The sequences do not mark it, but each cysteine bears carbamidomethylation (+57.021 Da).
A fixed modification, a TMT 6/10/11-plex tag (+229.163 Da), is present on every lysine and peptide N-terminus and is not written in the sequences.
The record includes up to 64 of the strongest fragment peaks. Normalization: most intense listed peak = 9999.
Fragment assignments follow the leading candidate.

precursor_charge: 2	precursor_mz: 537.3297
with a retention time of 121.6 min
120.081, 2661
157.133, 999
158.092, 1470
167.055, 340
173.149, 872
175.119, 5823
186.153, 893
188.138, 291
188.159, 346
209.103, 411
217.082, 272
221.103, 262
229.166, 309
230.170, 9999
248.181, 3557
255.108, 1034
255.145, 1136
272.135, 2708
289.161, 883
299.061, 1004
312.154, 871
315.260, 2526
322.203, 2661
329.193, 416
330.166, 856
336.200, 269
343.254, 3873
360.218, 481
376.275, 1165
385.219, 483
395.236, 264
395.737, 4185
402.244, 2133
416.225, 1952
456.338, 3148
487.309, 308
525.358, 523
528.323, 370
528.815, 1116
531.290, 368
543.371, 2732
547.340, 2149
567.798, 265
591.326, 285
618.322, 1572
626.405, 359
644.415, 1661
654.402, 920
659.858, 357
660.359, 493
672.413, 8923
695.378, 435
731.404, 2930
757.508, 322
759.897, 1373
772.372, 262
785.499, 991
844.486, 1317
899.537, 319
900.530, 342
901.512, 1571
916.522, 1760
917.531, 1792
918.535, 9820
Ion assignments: y1 +R 175.119, y2 +N 289.161, y3 +I 402.244, y4 +E 531.290, y5 +S 618.322, y6 +I 731.404, b1 +I 343.254, b2 +I 456.338, b3 +S 543.371, b4 +E 672.413, b5 +I 785.499, b6 +N 899.537, y1-17 158.092, y2-17 272.135, y3-17 385.219, b3-18 525.358, b4-18 654.402, a1 315.260, a4 644.415, precursor-18(2+) 528.323, precursor-17(2+) 528.815, internal SE 217.082, internal ISE-18 312.154, internal ISE 330.166, tag ion 230.170
Possible identities:
- IISEINR (confidence 99%)
Molecular formula: C44[13C]4H85N12[15N]O14; Share of listed intensity explained: 54%; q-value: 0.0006; Precursor neutral mass: 1072.645 Da; Order not fixed by the main ion series: none

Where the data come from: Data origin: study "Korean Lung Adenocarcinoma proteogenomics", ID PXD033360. Taxonomy: Homo sapiens. The sample: material: lung tissue; clinical group: never-smoker lung adenocarcinoma without EGFR or ALK alteration; extract: tryptic peptides, high-pH reversed-phase fraction, global proteome; fraction: 23. Enzyme: trypsin. Instrument: Q Exactive, HCD.